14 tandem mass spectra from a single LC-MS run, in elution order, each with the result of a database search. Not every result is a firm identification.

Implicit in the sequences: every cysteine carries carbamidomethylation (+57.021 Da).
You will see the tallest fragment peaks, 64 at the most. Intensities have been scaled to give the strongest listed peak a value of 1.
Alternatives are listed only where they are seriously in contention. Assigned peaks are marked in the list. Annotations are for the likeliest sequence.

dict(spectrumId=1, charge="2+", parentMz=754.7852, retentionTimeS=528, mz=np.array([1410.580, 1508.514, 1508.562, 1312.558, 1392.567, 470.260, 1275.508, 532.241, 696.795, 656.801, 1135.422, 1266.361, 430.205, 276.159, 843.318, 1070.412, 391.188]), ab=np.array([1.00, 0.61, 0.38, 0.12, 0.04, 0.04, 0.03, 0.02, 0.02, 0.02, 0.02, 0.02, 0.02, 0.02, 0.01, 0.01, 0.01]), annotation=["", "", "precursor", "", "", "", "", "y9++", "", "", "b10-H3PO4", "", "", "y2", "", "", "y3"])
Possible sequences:
* YS[Phospho]DDGNRETDEK: high, 85%
* other: very low, 15%
PTMs: phosphorylation on S2
Bond coverage: 3 of 11
Neutral mass: 1507.556 Da

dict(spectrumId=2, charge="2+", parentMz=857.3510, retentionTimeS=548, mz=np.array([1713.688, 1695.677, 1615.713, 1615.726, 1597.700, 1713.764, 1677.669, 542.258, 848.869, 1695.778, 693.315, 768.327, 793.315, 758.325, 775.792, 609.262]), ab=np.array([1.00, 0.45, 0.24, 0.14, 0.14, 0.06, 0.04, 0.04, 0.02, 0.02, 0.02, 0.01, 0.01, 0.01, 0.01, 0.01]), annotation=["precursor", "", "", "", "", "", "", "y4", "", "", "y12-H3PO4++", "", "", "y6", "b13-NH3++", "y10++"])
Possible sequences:
* ETS[Phospho]VSKEDTDHEEK: moderate, 65%
* ETSVS[Phospho]KEDTDHEEK: very low, 20%
* other: very low, 15%
The site of the modification is ambiguous.
Neutral mass: 1712.687 Da

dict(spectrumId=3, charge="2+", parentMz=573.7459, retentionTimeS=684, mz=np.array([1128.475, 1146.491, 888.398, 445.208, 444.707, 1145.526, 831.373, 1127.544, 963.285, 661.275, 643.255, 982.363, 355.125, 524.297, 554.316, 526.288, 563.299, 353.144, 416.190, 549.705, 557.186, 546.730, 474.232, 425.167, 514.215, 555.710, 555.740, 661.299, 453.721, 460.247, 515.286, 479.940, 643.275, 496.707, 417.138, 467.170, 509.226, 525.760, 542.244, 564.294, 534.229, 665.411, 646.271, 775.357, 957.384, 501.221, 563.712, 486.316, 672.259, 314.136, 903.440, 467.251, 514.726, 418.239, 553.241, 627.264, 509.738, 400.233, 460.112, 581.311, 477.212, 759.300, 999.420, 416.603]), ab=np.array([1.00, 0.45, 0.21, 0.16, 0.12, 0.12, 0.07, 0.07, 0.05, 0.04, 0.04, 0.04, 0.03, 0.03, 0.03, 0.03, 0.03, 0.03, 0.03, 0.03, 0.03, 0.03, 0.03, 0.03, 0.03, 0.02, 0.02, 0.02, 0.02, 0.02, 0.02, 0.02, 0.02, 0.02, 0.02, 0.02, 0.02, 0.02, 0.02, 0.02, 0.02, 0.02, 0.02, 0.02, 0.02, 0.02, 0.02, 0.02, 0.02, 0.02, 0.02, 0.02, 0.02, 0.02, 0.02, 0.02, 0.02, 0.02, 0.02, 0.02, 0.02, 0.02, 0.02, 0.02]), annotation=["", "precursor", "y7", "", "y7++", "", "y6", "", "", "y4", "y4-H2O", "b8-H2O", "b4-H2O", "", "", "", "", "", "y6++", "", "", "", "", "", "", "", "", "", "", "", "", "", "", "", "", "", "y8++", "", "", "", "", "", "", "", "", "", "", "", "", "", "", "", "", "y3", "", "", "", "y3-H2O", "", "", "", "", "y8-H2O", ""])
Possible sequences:
* EEGGLY[Phospho]RDK: very high, 99%
PTMs: phosphorylation on Y6
Bond coverage: 5 of 8
Neutral mass: 1145.477 Da

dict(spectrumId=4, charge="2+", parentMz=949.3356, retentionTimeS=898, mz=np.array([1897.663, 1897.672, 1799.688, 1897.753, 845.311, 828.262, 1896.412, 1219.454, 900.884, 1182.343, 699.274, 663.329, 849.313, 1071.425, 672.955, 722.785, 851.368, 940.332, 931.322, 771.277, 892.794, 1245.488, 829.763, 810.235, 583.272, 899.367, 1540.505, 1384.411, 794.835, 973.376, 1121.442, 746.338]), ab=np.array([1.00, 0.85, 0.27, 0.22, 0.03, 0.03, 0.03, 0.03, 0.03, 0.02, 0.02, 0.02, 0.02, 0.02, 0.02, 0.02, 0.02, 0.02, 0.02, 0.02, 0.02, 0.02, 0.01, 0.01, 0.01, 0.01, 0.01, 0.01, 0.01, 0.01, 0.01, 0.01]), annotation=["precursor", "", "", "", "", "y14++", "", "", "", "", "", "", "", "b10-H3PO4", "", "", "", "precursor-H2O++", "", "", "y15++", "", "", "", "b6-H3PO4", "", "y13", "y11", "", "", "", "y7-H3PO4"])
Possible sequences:
* IEDVGS[Phospho]DEEDDS[Phospho]GKDK: high, 90%
PTMs: phosphorylation on S6 and phosphorylation on S12
Bond coverage: 4 of 15
Neutral mass: 1896.657 Da

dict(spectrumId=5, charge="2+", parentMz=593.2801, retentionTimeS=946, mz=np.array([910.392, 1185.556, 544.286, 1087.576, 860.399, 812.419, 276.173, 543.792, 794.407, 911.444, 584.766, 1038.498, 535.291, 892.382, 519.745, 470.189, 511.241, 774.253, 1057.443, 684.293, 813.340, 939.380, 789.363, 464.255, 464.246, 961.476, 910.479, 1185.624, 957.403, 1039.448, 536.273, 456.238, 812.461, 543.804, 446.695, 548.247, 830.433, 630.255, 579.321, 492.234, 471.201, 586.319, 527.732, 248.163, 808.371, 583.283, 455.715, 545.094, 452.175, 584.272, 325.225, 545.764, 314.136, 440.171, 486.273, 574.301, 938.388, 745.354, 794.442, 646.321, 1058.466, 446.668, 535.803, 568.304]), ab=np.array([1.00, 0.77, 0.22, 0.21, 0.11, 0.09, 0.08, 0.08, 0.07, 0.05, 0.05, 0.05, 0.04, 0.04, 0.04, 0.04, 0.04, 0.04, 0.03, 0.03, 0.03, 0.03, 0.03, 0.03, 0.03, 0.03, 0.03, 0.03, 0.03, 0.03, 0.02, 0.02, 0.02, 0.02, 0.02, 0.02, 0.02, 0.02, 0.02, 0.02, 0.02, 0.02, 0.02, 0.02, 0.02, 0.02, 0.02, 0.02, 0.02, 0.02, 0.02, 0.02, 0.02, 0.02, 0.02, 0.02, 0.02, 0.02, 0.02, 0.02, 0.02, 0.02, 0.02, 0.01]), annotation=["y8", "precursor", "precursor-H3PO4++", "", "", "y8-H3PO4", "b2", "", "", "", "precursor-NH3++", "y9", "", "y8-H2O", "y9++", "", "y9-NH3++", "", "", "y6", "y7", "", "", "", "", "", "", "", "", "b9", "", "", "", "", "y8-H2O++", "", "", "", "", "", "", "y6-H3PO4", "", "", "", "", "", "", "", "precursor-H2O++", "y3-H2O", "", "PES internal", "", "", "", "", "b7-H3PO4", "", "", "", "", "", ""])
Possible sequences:
* FKPESSS[Phospho]PVK: moderate, 75%
* FKPESS[Phospho]SPVK: very low, 15%
* FKPES[Phospho]SSPVK: very low, 10%
The site of the modification is ambiguous.
Neutral mass: 1184.546 Da

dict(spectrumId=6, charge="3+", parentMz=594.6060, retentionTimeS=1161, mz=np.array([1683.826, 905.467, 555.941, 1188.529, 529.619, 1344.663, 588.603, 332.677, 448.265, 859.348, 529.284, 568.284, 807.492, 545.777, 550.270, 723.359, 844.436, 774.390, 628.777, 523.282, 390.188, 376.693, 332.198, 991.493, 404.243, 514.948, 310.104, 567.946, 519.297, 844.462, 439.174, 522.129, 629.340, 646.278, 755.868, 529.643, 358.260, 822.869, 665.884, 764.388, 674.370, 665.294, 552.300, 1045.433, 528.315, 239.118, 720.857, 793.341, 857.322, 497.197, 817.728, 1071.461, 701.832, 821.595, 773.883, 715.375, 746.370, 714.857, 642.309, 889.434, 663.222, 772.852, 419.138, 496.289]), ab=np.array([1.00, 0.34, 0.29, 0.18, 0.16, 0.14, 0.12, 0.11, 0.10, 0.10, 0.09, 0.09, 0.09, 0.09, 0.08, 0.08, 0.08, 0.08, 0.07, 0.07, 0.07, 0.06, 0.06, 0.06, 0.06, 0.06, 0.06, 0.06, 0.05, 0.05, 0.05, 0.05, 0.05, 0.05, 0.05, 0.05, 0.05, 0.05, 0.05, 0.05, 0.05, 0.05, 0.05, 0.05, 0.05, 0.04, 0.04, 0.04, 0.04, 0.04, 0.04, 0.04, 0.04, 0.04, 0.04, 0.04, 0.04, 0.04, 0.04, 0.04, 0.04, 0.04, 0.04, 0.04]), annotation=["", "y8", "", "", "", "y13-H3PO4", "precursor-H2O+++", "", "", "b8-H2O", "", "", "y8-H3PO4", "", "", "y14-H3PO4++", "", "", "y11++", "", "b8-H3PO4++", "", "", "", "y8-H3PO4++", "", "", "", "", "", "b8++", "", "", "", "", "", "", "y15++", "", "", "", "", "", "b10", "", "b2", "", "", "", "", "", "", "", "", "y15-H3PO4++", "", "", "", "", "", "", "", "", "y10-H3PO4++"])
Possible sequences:
* HTTSVS[Phospho]PSPAGRS[Phospho]PLK: moderate, 80%
* HTTSVSPS[Phospho]PAGRS[Phospho]PLK: very low, 5%
* other: very low, 15%
The site of the modification is ambiguous.
Neutral mass: 1780.796 Da

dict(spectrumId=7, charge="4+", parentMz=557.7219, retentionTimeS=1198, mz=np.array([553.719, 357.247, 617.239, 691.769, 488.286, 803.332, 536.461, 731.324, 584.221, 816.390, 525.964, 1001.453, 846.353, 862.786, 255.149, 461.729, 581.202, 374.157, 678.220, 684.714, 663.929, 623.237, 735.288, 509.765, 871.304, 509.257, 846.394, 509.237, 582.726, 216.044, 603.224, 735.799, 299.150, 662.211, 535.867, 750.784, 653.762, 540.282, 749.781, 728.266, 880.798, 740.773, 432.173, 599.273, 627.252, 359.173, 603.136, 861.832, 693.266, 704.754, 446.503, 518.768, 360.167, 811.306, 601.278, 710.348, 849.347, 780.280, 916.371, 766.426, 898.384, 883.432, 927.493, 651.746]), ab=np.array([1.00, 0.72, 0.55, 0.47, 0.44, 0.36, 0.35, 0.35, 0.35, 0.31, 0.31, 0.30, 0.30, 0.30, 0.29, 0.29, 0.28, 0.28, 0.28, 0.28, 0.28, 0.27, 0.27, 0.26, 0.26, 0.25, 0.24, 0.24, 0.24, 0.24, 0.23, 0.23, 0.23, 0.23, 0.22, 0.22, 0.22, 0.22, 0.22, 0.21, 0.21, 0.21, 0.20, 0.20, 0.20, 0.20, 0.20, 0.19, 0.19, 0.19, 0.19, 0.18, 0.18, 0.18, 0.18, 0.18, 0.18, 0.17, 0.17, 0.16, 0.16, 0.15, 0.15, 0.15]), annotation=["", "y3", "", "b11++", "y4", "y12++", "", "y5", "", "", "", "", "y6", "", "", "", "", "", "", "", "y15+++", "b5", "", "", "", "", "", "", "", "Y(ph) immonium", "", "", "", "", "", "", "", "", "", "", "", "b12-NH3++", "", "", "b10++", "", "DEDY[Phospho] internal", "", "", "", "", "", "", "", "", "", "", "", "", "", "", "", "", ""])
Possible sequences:
* THHCSEEKEDEDY[Phospho]MPIK: high, 90%
PTMs: phosphorylation on Y13
Bond coverage: 7 of 16
Neutral mass: 2226.858 Da

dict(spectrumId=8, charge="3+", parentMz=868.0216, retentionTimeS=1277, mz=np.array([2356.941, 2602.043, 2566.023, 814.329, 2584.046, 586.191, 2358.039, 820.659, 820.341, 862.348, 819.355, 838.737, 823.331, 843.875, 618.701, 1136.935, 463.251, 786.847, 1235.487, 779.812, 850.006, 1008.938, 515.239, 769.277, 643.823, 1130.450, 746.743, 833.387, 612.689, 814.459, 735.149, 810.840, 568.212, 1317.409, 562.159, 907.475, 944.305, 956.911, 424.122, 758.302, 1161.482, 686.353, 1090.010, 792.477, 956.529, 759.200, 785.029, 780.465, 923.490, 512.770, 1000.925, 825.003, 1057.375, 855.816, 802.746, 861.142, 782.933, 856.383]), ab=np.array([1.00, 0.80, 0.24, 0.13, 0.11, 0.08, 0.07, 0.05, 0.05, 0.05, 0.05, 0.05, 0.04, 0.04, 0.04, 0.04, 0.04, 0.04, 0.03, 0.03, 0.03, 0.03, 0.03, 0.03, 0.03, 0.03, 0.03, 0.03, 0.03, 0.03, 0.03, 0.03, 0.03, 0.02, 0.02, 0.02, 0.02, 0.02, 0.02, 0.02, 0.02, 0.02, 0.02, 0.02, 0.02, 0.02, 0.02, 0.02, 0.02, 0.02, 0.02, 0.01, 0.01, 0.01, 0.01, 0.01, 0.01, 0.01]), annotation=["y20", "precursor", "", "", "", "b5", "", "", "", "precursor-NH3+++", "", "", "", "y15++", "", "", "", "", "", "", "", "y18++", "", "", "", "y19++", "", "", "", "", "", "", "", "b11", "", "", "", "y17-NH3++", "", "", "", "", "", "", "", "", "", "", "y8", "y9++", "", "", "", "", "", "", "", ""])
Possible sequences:
* GSTPY[Phospho]SQDSAY[Phospho]SSSTTSTSFKPR: moderate, 70%
* other: very low, 30%
Neutral mass: 2601.043 Da

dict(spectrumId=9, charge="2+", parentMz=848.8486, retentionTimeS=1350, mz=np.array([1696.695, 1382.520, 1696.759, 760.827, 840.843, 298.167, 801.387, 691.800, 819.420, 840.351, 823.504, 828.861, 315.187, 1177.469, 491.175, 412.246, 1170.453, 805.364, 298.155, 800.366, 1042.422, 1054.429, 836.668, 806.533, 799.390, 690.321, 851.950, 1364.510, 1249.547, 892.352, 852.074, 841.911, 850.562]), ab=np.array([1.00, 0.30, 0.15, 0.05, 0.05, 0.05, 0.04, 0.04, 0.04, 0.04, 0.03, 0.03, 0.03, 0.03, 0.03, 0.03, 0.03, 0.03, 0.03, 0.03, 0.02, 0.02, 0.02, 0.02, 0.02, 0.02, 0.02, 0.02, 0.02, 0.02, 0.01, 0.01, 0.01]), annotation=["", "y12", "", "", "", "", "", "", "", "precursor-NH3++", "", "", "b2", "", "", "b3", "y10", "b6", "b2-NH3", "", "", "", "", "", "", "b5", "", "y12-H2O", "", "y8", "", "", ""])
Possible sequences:
* WKPDYDSAASEY[Phospho]GK: moderate, 75%
* WKPDYDS[Phospho]AASEYGK: very low, 10%
* WKPDYDSAAS[Phospho]EYGK: very low, 5%
The site of the modification is ambiguous.
Neutral mass: 1695.683 Da

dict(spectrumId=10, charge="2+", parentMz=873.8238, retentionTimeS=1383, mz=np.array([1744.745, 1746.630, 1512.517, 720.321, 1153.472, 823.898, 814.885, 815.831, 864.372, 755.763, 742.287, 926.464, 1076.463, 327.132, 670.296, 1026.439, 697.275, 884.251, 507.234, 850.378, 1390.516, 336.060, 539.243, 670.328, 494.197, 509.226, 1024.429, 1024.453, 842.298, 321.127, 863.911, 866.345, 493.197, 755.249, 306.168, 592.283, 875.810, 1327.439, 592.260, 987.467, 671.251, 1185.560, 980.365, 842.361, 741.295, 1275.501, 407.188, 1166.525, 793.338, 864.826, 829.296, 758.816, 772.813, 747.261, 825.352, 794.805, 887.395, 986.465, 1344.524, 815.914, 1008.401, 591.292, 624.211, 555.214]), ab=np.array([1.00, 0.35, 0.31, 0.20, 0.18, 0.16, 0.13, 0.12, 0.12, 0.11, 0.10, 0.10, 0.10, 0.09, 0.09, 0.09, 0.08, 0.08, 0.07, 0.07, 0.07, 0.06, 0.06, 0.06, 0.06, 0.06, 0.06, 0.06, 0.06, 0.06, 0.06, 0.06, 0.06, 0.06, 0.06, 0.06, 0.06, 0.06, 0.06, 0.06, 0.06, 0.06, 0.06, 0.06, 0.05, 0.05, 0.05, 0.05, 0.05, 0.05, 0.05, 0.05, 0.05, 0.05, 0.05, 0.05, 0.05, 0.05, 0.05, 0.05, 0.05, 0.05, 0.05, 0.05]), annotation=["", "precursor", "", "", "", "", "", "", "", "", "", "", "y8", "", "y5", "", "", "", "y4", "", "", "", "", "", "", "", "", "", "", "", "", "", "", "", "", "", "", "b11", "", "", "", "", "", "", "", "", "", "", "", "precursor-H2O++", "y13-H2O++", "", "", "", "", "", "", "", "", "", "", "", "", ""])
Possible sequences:
* ASESS[Phospho]EQDYYSNMR: very low, 30%
* ASES[Phospho]SEQDYYSNMR: very low, 30%
* AS[Phospho]ESSEQDYYSNMR: very low, 20%
* ASESSEQDY[Phospho]YSNMR: very low, 10%
The site of the modification is ambiguous.
Neutral mass: 1745.633 Da

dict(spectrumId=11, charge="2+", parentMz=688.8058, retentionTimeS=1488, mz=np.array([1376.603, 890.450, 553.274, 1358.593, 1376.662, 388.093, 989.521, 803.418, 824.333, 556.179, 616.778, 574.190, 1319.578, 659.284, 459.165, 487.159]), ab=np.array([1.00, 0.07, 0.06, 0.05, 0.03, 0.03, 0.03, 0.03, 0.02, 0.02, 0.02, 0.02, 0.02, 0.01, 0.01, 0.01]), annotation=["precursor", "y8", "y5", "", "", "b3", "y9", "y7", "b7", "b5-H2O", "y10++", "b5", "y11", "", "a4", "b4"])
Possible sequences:
* GSY[Phospho]VSIHSSGFR: very high, 99%
PTMs: phosphorylation on Y3
Bond coverage: 6 of 11
Neutral mass: 1375.597 Da

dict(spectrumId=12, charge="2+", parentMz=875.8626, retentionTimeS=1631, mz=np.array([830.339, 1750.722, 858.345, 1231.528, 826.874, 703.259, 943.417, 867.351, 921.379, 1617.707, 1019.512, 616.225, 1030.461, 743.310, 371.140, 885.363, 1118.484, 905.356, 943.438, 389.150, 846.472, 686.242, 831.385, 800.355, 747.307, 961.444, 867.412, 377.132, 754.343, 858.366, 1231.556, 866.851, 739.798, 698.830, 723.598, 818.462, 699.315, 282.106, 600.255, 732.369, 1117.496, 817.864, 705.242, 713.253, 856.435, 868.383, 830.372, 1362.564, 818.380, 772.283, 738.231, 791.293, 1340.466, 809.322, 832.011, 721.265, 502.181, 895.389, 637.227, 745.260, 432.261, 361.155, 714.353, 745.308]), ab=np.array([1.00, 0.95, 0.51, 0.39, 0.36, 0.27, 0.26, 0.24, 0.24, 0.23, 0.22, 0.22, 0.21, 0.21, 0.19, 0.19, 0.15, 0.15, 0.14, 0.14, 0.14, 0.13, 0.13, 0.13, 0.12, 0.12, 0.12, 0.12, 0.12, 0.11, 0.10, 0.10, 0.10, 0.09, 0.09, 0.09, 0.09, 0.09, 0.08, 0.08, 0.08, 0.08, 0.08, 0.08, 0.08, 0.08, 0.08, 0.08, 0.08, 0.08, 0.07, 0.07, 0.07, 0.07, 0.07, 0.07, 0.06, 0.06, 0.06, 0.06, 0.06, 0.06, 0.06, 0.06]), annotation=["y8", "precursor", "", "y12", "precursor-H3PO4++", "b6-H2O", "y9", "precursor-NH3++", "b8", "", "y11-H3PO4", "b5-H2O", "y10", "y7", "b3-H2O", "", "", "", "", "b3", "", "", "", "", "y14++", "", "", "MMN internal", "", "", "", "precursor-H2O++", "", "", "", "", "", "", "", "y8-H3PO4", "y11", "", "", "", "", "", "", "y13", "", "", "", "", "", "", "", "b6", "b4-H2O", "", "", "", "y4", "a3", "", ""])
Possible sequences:
* EQMMNSSISSGS[Phospho]GSLR: low, 60%
* EQMMNSSISS[Phospho]GSGSLR: very low, 30%
* EQMMNSSISSGSGS[Phospho]LR: very low, 10%
The site of the modification is ambiguous.
Neutral mass: 1749.711 Da

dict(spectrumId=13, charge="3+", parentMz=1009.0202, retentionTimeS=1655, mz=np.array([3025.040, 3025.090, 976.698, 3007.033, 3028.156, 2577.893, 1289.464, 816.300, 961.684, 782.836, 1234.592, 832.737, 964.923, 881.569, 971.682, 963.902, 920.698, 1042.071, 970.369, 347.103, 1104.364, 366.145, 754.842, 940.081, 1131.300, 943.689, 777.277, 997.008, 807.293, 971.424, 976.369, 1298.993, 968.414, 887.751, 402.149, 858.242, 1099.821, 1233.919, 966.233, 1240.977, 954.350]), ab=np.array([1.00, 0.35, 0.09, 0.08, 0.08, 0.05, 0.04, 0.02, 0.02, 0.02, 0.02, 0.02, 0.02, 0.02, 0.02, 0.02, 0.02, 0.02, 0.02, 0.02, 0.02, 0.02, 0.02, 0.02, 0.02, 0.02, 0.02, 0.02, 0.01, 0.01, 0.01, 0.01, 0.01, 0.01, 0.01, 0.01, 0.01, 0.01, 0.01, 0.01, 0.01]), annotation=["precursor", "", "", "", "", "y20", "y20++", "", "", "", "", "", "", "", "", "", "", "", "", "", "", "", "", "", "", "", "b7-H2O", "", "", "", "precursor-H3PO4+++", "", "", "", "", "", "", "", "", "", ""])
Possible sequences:
* EGM[Oxidation]NPSYDEY[Phospho]ADSDEDQHDAY[Phospho]LER: very low, 15%
* EGM[Oxidation]NPSY[Phospho]DEYADSDEDQHDAY[Phospho]LER: very low, 10%
* EGM[Oxidation]NPSY[Phospho]DEY[Phospho]ADSDEDQHDAYLER: very low, 10%
* EGM[Oxidation]NPS[Phospho]YDEYADSDEDQHDAY[Phospho]LER: very low, 5%
* other: low, 60%
The site of the modification is ambiguous.
Neutral mass: 3024.039 Da

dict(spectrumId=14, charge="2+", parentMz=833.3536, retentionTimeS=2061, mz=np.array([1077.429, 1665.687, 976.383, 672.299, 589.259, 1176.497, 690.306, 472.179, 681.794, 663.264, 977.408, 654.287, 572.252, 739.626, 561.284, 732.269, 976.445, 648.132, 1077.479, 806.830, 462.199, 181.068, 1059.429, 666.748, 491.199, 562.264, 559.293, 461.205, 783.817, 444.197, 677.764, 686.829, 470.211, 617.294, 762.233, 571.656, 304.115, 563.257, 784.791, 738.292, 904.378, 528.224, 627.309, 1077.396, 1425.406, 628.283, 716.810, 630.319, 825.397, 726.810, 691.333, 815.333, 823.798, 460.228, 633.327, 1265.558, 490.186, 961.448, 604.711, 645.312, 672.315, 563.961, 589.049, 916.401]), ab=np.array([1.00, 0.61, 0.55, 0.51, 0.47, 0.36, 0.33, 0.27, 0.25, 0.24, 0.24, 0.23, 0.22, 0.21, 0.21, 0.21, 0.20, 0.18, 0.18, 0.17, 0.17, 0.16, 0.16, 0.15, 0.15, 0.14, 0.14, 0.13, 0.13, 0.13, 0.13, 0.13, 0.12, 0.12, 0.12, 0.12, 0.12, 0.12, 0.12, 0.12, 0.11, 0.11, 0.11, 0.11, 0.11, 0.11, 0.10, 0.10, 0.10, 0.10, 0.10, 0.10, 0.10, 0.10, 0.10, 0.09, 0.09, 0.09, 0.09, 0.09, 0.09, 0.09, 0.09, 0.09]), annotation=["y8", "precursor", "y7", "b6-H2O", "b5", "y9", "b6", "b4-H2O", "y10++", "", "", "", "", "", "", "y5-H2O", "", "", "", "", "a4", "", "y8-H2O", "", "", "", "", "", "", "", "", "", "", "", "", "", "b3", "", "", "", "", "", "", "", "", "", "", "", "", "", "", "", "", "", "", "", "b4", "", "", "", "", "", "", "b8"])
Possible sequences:
* ESSWVTPESCLY[Phospho]K: very high, 99%
PTMs: phosphorylation on Y12
Bond coverage: 5 of 12
Neutral mass: 1664.693 Da

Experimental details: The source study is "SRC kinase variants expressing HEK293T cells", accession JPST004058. Sample origin: Homo sapiens. Experimental condition: strain: HEK293T; material: cell lysate; extract: TiO2 phosphopeptide enrichment. Proteolysis: trypsin.